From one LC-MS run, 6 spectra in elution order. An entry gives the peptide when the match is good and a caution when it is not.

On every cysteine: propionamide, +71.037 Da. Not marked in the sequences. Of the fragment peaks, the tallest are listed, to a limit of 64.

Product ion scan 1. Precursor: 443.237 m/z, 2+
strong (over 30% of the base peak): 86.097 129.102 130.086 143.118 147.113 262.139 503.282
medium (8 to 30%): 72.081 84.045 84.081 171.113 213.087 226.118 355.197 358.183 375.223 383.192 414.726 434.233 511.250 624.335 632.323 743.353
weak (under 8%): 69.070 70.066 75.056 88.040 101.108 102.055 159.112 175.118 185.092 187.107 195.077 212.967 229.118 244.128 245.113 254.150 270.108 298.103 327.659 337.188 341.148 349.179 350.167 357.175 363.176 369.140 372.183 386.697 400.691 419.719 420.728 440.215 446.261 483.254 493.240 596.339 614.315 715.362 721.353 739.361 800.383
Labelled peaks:
147.113	y(1) +K
262.139	y(2) +D
375.223	y(3) +L
446.261	y(4) +A
503.282	y(5) +G
632.323	y(6) +E
715.362	y(7) +T(-18.01)
358.183	y(7)²⁺
414.726	y(8)²⁺ +I
171.113	b(2) +GI
254.150	b(3) +T(-18.01)
383.192	b(4) +E
440.215	b(5) +G
511.250	b(6) +A
624.335	b(7) +L
739.361	b(8) +D
129.102	y(1)-H2O
130.086	y(1)-NH3
244.128	y(2)-H2O
245.113	y(2)-NH3
614.315	y(6)-H2O
349.179	y(7)-H2O²⁺
493.240	b(6)-H2O
721.353	b(8)-H2O
143.118	a(2)
355.197	a(4)
483.254	a(6)
596.339	a(7)
434.233	precursor-H2O²⁺
185.092	internal T(-18.01)E-CO
195.077	internal T(-18.01)E-H2O
213.087	internal T(-18.01)E
229.118	internal LD
270.108	internal T(-18.01)EG
357.175	internal GALD
84.045	E-H2O immonium
84.081	K-NH3 immonium
86.097	L/I immonium
88.040	D immonium
101.108	K immonium
102.055	E immonium
Candidate peptides:
  GIT(-18.01)EGALDK - 85%
  another sequence or form - 15%
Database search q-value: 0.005
Organism: Bos taurus
Neutral mass: 884.459 Da
Residues whose order the peaks leave open: none

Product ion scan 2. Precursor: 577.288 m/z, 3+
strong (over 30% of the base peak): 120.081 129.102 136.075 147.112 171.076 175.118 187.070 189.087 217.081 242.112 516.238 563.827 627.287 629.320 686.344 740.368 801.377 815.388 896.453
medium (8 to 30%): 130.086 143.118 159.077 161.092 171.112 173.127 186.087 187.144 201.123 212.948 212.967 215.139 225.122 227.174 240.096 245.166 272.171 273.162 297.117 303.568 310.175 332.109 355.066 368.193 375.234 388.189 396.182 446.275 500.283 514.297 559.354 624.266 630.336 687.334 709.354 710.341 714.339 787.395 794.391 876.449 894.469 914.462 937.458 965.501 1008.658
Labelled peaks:
147.112	y(1) +K
310.175	y(2) +Y
714.339	y(5) +EQF
801.377	y(6) +S
914.462	y(7) +L
516.238	b(4)
629.320	b(5) +L
686.344	b(6) +G
815.388	b(7) +E
710.341	b(12)²⁺
129.102	y(1)-H2O
130.086	y(1)-NH3
896.453	y(7)-H2O
787.395	a(7)
120.081	F immonium
136.075	Y immonium
Candidate peptides:
  TREELGELSEQFYK isolated at M+1 - 99%
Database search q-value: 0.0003
Organism: Bos taurus
Neutral mass: 1728.842 Da (M+1 peak)
Residues whose order the peaks leave open: T1-E4, E10-F12

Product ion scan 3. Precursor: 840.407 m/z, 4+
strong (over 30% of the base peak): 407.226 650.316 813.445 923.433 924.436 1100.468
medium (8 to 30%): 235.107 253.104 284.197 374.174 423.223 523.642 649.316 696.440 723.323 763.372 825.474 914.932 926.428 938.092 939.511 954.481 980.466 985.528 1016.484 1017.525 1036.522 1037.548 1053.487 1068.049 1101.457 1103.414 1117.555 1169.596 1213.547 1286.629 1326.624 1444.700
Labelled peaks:
423.223	y(3) +FEK
649.316	y(5) +PE
763.372	y(6) +N
926.428	y(7) +Y
1100.468	y(8) +C
1213.547	y(9) +L
1326.624	y(10) +I
696.440	b(6)
825.474	b(7) +E
939.511	b(8) +N
980.466	b(17)²⁺
914.932	b(16)-H2O²⁺
650.316	y(5) iso1
Candidate peptides:
  IRVDVLENQTM(+15.99)DTAN(+0.98)ELAILCYNPEFEK isolated at M+2 - 40%
  IRVDVLEN(+0.98)QTM(+15.99)DTANELAILCYNPEFEK isolated at M+2 - 20%
  IRVDVLENQTM(+15.99)DTANELAILCYNPEFEK isolated at M+3 - 15%
  IRVDVLENQ(+0.98)TM(+15.99)DTANELAILCYNPEFEK isolated at M+2 - 15%
Neutral mass: 3357.599 Da (M+2 peak)

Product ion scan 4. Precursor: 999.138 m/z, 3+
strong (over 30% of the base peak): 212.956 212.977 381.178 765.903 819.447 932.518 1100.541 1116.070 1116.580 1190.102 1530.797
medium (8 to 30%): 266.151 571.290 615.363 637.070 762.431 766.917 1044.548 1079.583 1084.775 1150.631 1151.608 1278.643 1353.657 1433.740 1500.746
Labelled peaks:
615.363	y(6)
762.431	y(7) +F
819.447	y(8) +G
932.518	y(9) +I
1079.583	y(10) +F
1150.631	y(11) +A
1433.740	y(14) +PAD
1530.797	y(15) +P
765.903	y(15)²⁺
266.151	internal PPA
381.178	internal PPAD
Candidate peptides:
  IVMVGDGATDMEACPPADAFIGFGGNVIR isolated at M+1 - 90%
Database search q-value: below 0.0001
Organism: Bos taurus
Neutral mass: 2994.392 Da (M+1 peak)
Residues whose order the peaks leave open: I1-C14, P16-D18, G24-R29

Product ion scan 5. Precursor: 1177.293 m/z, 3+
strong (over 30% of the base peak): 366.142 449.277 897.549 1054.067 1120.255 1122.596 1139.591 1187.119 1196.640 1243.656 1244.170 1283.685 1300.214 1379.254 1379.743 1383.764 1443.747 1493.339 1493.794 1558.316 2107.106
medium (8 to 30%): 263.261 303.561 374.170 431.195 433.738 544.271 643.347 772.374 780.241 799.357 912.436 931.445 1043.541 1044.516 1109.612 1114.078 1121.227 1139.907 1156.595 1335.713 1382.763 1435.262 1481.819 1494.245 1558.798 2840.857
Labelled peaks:
897.549	y(8)
449.277	y(8)²⁺
1109.612	y(10) +PD
1196.640	y(11) +S
1283.685	y(12) +S
1382.763	y(13) +V
1481.819	y(14) +V
2107.106	y(21)
1054.067	y(21)²⁺
1122.596	y(22)²⁺ +H
1187.119	y(23)²⁺ +E
1243.656	y(24)²⁺ +I
1300.214	y(25)²⁺ +L
1335.713	y(26)²⁺ +A
1379.254	y(27)²⁺ +S
1443.747	y(28)²⁺ +E
1120.255	y(32)³⁺
544.271	b(5)
643.347	b(6) +V
772.374	b(7) +E
1043.541	b(10) +SAL
1156.595	b(11) +I
1114.078	y(22)-NH3²⁺
1435.262	y(28)-NH3²⁺
912.436	b(9)-H2O
374.170	internal PFE
1383.764	y(13) iso1
Candidate peptides:
  IGPFEVESALIEHPAVAESAVVSSPDPIRGEVVK isolated at M+1 - 90%
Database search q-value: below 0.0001
Organism: Bos taurus
Neutral mass: 3528.857 Da (M+1 peak)
Residues whose order the peaks leave open: I1-G2, P3-E5, P14-A20, P25-D26, P27-K34

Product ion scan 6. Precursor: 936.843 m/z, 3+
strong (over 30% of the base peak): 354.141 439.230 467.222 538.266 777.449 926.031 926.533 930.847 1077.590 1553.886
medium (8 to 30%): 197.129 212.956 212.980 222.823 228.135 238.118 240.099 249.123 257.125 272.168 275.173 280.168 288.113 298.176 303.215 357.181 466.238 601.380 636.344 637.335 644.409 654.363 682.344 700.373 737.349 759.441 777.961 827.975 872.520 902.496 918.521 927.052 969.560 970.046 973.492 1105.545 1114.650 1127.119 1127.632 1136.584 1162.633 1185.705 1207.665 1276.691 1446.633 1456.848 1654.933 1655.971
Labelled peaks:
303.215	y(2) +RK
644.409	y(5) +LLD
759.441	y(6) +D
872.520	y(7) +L
1114.650	y(9) +EL
1185.705	y(10) +A
1456.848	y(13) +SAL
1553.886	y(14) +P
777.449	y(14)²⁺
1654.933	y(15) +T
827.975	y(15)²⁺
926.031	y(17)²⁺ +PV
969.560	y(18)²⁺ +S
1077.590	y(20)²⁺ +SE
1127.119	y(21)²⁺ +V
1162.633	y(22)²⁺ +A
257.125	b(2) +QQ
654.363	b(6)
240.099	b(2)-NH3
354.141	b(3)-NH3
466.238	b(4)-H2O
467.222	b(4)-NH3
538.266	b(5)-NH3
636.344	b(6)-H2O
637.335	b(6)-NH3
930.847	precursor-NH3³⁺
197.129	internal PV
228.135	internal NL
280.168	internal PVT-H2O
298.176	internal PVT
357.181	internal TPSA
926.533	y(17)²⁺ iso1
Candidate peptides:
  QQNLAVSESPVTPSALAELLDLLDRK isolated at M+1 - 99%
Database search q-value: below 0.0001
Organism: Bos taurus
Neutral mass: 2807.507 Da (M+1 peak)
Residues whose order the peaks leave open: N3-L4, S7-E8, P10-V11, S14-L16, E18-L19, L22-D24, R25-K26

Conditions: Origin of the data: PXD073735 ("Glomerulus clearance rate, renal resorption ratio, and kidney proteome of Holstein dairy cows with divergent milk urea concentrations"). Organism of origin: Bos taurus. Conditions of this sample: strain: German Holstein; material: kidney cortex and medulla; medium: total mixed ration, 15% crude protein. Digestion of the proteins employed trypsin. Measured on Q Exactive HF.